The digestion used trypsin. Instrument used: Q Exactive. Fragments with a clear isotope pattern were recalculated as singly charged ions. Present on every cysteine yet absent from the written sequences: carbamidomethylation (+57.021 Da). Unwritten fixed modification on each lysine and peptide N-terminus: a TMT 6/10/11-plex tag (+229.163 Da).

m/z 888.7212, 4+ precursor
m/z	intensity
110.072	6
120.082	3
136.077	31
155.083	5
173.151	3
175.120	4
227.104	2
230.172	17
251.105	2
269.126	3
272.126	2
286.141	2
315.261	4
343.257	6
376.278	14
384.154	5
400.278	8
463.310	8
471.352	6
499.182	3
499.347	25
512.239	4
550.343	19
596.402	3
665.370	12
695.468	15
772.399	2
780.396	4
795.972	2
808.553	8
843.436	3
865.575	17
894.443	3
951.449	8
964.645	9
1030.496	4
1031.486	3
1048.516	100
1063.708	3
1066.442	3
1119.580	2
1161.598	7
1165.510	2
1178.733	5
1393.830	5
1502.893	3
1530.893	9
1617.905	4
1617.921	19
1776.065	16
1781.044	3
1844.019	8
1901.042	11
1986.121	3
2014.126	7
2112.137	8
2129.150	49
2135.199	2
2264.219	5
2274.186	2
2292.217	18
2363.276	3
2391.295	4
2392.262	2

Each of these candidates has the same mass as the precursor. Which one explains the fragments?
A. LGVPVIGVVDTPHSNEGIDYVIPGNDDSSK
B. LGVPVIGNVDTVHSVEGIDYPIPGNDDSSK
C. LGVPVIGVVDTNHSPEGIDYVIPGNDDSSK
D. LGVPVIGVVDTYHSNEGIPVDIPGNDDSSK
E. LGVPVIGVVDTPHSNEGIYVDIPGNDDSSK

Option C. Totals of matched b and y ions: 25 for A, 20 for B, 27 for C, 20 for D and 23 for E.

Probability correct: 99%
Peak identities:
y1	376.28
y2	463.31
y3	550.34
y4	665.37
y5	780.40
y6	894.44
y8	1048.52
y9	1161.60
b1	343.26
b2	400.28
b3	499.35
b4	596.40
b5	695.47
b6	808.55
b7	865.58
b8	964.65
b9	1063.71
b10	1178.73
b12	1393.83
b13	1530.89
b14	1617.92
b16	1844.02
b17	1901.04
b18	2014.13
b19	2129.15
b20	2292.22
b21	2391.30
y8-H2O	1030.50
y8-NH3	1031.49
b19-NH3	2112.14
a1	315.26
a3	471.35
a13	1502.89
a18	1986.12
a20	2264.22
internal PG	155.08
internal PE	227.10
internal PGN	269.13
internal GID	286.14
internal PGND	384.15
internal PGNDD	499.18
internal PEGID	512.24
imm H	110.07
imm Y	136.08
tag ion	230.17